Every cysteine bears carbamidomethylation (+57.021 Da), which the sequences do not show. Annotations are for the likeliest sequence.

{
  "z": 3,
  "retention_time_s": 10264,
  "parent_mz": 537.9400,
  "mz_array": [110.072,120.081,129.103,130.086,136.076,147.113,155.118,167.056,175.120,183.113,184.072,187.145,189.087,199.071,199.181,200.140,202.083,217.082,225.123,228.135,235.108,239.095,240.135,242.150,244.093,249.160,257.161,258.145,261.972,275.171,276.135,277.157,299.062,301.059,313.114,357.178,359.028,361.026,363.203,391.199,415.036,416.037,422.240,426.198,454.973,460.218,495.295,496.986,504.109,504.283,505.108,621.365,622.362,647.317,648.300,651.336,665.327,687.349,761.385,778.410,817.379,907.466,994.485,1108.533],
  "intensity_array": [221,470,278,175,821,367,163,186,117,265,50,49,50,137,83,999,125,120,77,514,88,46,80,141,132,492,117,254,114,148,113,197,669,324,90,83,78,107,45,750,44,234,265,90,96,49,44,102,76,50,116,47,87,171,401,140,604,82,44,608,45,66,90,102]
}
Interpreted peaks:
- y1, 147.113
- y2, 275.171
- y3, 422.240
- y5, 665.327
- y6, 778.410
- y8, 994.485
- y9, 1108.533
- b2, 228.135
- b3, 391.199
- b4, 504.283
- y1-H2O, 129.103
- y1-NH3, 130.086
- y2-H2O, 257.161
- y2-NH3, 258.145
- y5-H2O, 647.317
- y5-NH3, 648.300
- y6-NH3, 761.385
- b6-H2O, 687.349
- b7-NH3, 817.379
- a2, 200.140
- a3, 363.203
- internal-NS-H2O, 184.072
- internal-SE-CO, 189.087
- internal-SE-H2O, 199.071
- internal-NS, 202.083
- internal-SE, 217.082
- internal-LQ, 242.150
- internal-QD, 244.093
- internal-LY-CO, 249.160
- internal-FQ, 276.135
- internal-LY, 277.157
- internal-LQD, 357.178
- Imm-F, 120.081
- Imm-Y, 136.076
Possible sequences:
* NLYINSELQDFQK (99%)
Modifications: none; Molecular formula: C72H110N18O24; Calculated mass: 1610.7940 Da; Precursor error: +2.6 ppm; Explained intensity: 70%; Backbone bonds with an ion: 9 of 12; Taxon: Homo sapiens; Observed mass: 1610.798 Da; Order not shown by the fragments: N1-L2, S6-E7, Q9-D10

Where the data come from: The sample was obtained from Homo sapiens. Conditions of this sample: strain: HEK293T; material: cells; method: Q Exactive, data-dependent MS/MS. Digestion of the proteins employed trypsin. The peptide ions were fragmented by HCD.